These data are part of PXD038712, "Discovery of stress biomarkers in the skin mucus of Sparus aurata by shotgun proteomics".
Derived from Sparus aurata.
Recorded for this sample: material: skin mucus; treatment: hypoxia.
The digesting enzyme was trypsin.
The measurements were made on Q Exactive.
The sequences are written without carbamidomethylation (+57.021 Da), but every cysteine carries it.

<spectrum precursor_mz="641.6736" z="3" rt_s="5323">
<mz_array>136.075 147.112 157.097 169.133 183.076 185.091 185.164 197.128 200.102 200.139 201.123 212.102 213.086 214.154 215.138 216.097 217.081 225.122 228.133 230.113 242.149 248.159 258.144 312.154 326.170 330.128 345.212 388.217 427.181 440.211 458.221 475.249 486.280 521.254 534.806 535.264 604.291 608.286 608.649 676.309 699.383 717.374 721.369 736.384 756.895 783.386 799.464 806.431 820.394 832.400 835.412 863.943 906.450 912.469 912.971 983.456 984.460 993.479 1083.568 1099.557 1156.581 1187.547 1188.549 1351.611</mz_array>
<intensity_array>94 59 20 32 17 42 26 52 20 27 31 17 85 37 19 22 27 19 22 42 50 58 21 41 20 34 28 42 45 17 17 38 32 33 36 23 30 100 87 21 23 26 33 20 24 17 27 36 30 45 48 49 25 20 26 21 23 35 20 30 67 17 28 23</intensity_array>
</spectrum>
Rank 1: VPDVDIKGPGIDIESPSGK
Confidence: confident
Chemical formula: C84H139N21O30
Calculated monoisotopic mass: 1921.9997 Da
Precursor mass error: -0.4 ppm
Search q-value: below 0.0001
Source protein: AHNAK nucleoprotein (AHNAK, A0A671VWS5)
Protein's organism: Sparus aurata
Peak identities: y1 = 147.112, a2 = 169.133, b2 = 197.128, int(GPG) = 212.102, b3 = 312.154, int(DVD) = 330.128, y4 = 388.217, int(PDVD) = 427.181, y5-NH3 = 458.221, y5 = 475.249, y6 = 604.291, y18³⁺ = 608.649, y14²⁺ = 699.383, y7 = 717.374, y15²⁺ = 756.895, y16²⁺ = 806.431, y8 = 832.400, y17²⁺ = 863.943, y18²⁺ = 912.469, y18²⁺ isotope = 912.971, y11 = 1099.557, y12 = 1156.581
Probable second peptide in the scan: LQSEIETMSANLSSADTK [z=3] - b2 = 242.149, y2 = 248.159, y5 = 521.254, y6 = 608.286, y7 = 721.369, y8 = 835.412, y9 = 906.450, y10 = 993.479